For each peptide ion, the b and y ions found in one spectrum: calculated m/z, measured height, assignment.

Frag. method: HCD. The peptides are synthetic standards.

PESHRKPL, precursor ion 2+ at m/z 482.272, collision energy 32
m=227.103 h=35 (b2)
m=229.155 h=43 (y2)
m=314.135 h=7 (b3)
m=325.708 h=3 (y5++)
m=357.250 h=4 (y3)
m=368.198 h=13 (b6++)
m=369.224 h=31 (y6++)
m=416.725 h=9 (b7++)
m=433.746 h=22 (y7++)
m=513.351 h=16 (y4)
m=607.295 h=5 (b5)
m=650.410 h=23 (y5)
m=735.390 h=35 (b6)
m=737.442 h=100 (y6)
m=866.484 h=54 (y7)

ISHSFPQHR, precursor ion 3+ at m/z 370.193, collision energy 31
m=156.593 h=9 (y2++)
m=175.119 h=62 (y1)
m=201.123 h=5 (b2)
m=269.148 h=30 (y4++)
m=312.178 h=65 (y2)
m=338.182 h=9 (b3)
m=342.682 h=4 (y5++)
m=425.214 h=9 (b4)
m=440.236 h=39 (y3)
m=454.728 h=12 (y7++)
m=498.244 h=7 (y8++)
m=537.289 h=100 (y4)
m=572.283 h=7 (b5)
m=684.358 h=38 (y5)
m=771.390 h=96 (y6)

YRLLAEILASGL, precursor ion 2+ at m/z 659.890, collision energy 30
m=132.102 h=32 (y1)
m=189.123 h=56 (y2)
m=276.155 h=53 (y3)
m=320.172 h=3 (b2)
m=347.193 h=18 (y4)
m=373.713 h=7 (b6++)
m=430.255 h=33 (b7++)
m=433.256 h=2 (b3)
m=460.277 h=7 (y5)
m=486.797 h=23 (b8++)
m=522.316 h=6 (b9++)
m=546.340 h=7 (b4)
m=565.832 h=3 (b10++)
m=573.361 h=1 (y6)
m=594.343 h=1 (b11++)
m=617.377 h=8 (b5)
m=746.420 h=54 (b6)
m=859.504 h=100 (b7)
m=972.588 h=65 (b8)
m=1043.625 h=63 (b9)
m=1130.657 h=19 (b10)
m=1187.678 h=15 (b11)

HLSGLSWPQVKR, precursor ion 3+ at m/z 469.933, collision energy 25
m=175.119 h=8 (y1)
m=251.150 h=23 (b2)
m=303.214 h=3 (y2)
m=314.200 h=97 (y5++)
m=391.203 h=3 (b7++)
m=395.204 h=3 (b4)
m=402.282 h=10 (y3)
m=407.240 h=10 (y6++)
m=450.756 h=5 (y7++)
m=508.288 h=15 (b5)
m=530.341 h=15 (y4)
m=535.809 h=3 (y9++)
m=579.325 h=33 (y10++)
m=595.320 h=51 (b6)
m=627.394 h=100 (y5)
m=635.867 h=15 (y11++)
m=781.399 h=18 (b7)
m=813.473 h=5 (y6)
m=900.505 h=3 (y7)

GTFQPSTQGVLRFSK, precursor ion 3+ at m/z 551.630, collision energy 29
m=147.113 h=2 (y1)
m=159.076 h=3 (b2)
m=434.203 h=1 (b4)
m=518.301 h=3 (y9++)
m=537.314 h=2 (y4)
m=561.817 h=5 (y10++)
m=610.343 h=100 (y11++)
m=650.398 h=2 (y5)
m=674.373 h=5 (y12++)
m=747.907 h=7 (y13++)
m=806.488 h=5 (y7)
m=934.547 h=2 (y8)
m=1035.595 h=2 (y9)
m=1122.627 h=1 (y10)
m=1219.679 h=2 (y11)

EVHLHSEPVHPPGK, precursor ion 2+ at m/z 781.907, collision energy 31
m=147.113 h=1 (y1)
m=204.134 h=3 (y2)
m=301.187 h=22 (y3)
m=366.177 h=37 (b3)
m=398.240 h=100 (y4)
m=479.261 h=13 (b4)
m=535.299 h=6 (y5)
m=542.780 h=2 (y10++)
m=583.291 h=4 (b10++)
m=599.322 h=2 (y11++)
m=616.320 h=8 (b5)
m=631.817 h=2 (b11++)
m=667.852 h=7 (y12++)
m=703.352 h=5 (b6)
m=708.855 h=1 (b13++)
m=717.386 h=1 (y13++)
m=731.420 h=9 (y7)
m=832.395 h=12 (b7)
m=860.462 h=2 (y8)
m=929.448 h=3 (b8)
m=947.495 h=9 (y9)
m=1028.516 h=7 (b9)
m=1084.553 h=19 (y10)
m=1165.575 h=19 (b10)
m=1197.637 h=6 (y11)

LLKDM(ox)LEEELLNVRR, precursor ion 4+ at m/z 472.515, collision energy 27
m=175.119 h=4 (y1)
m=227.175 h=9 (b2)
m=272.669 h=2 (y4++)
m=309.170 h=3 (b5++)
m=329.211 h=5 (y5++)
m=365.712 h=2 (b6++)
m=385.753 h=14 (y6++)
m=430.233 h=3 (b7++)
m=450.275 h=21 (y7++)
m=470.297 h=1 (b4)
m=473.254 h=2 (y11+++)
m=514.796 h=71 (y8++)
m=554.294 h=89 (y13+++)
m=579.317 h=37 (y9++)
m=591.989 h=100 (y14+++)
m=617.333 h=8 (b5)
m=635.859 h=6 (y10++)
m=709.377 h=3 (y11++)
m=730.417 h=4 (b6)
m=766.891 h=20 (y12++)
m=830.938 h=1 (y13++)

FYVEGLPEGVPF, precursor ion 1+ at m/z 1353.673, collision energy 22
m=263.139 h=2 (y2)
m=596.271 h=1 (b5)
m=645.324 h=49 (y6)
m=709.356 h=23 (b6)
m=758.408 h=2 (y7)
m=806.408 h=1 (b7)
m=815.430 h=2 (y8)
m=935.451 h=3 (b8)
m=944.472 h=2 (y9)
m=992.472 h=8 (b9)
m=1091.541 h=100 (b10)
m=1188.594 h=1 (b11)

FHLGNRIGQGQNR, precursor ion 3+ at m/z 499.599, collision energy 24
m=285.135 h=31 (b2)
m=398.219 h=8 (b3)
m=521.779 h=1 (y9++)
m=550.289 h=37 (y10++)
m=606.831 h=100 (y11++)
m=675.361 h=3 (y12++)

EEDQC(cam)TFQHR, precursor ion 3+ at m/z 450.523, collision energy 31
m=175.119 h=52 (y1)
m=259.092 h=6 (b2)
m=294.156 h=32 (y4++)
m=312.178 h=78 (y2)
m=344.680 h=43 (y5++)
m=374.119 h=2 (b3)
m=424.695 h=90 (y6++)
m=440.236 h=98 (y3)
m=488.725 h=16 (y7++)
m=502.178 h=5 (b4)
m=546.238 h=51 (y8++)
m=587.305 h=100 (y4)
m=610.759 h=6 (y9++)
m=688.353 h=78 (y5)
m=848.383 h=59 (y6)

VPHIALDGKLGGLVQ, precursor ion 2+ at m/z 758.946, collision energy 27
m=147.076 h=12 (y1)
m=197.128 h=5 (b2)
m=246.145 h=10 (y2)
m=334.187 h=22 (b3)
m=447.271 h=16 (b4)
m=473.272 h=2 (y5)
m=518.309 h=9 (b5)
m=579.835 h=2 (b12++)
m=586.356 h=3 (y6)
m=631.393 h=7 (b6)
m=636.377 h=16 (b13++)
m=660.885 h=100 (y13++)
m=685.911 h=26 (b14++)
m=709.412 h=26 (y14++)
m=746.420 h=7 (b7)
m=771.472 h=12 (y8)
m=803.441 h=1 (b8)
m=886.499 h=10 (y9)
m=931.536 h=3 (b9)
m=999.583 h=11 (y10)
m=1044.620 h=2 (b10)
m=1070.620 h=33 (y11)
m=1183.704 h=10 (y12)
m=1271.747 h=4 (b13)
m=1320.763 h=7 (y13)
m=1370.815 h=3 (b14)

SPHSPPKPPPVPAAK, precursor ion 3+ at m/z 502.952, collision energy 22
m=185.092 h=4 (b2)
m=322.151 h=6 (b3)
m=340.211 h=4 (y7++)
m=366.195 h=13 (b7++)
m=386.240 h=2 (y4)
m=388.737 h=100 (y8++)
m=409.183 h=6 (b4)
m=414.722 h=15 (b8++)
m=463.248 h=4 (b9++)
m=549.837 h=17 (y11++)
m=582.361 h=7 (y6)
m=593.353 h=13 (y12++)
m=603.289 h=2 (b6)
m=661.883 h=11 (y13++)
m=679.414 h=20 (y7)
m=680.872 h=4 (b14++)
m=731.383 h=19 (b7)
m=776.466 h=15 (y8)